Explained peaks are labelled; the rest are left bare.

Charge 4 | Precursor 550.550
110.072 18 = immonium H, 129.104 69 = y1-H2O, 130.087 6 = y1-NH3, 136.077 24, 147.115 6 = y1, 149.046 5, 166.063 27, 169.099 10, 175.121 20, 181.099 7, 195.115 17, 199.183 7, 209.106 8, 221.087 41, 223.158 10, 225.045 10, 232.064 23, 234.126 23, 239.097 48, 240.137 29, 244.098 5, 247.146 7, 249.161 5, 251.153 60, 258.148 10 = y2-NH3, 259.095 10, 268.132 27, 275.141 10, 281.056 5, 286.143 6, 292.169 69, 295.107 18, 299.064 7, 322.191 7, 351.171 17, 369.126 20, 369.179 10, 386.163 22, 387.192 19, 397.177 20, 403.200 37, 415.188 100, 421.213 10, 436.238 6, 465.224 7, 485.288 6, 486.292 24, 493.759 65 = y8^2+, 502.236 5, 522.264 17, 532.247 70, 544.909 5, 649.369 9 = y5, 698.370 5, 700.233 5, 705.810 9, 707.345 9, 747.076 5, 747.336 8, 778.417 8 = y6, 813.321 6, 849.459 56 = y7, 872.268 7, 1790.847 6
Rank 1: [Acetyl]-KTVETQKSRIHAEFVQQK (fairly high, 90%)
PTMs: acetylation on the N-terminus; Molecular formula: C96H159N29O30; Calculated monoisotopic mass: 2198.1808 Da; Share of listed intensity explained: 20%; Bonds covered: 5 of 17; Residues whose order the peaks leave open: K1-I10, F14-Q17

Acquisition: Species of origin: Homo sapiens. The protease here was trypsin. Method used for fragmentation: HCD.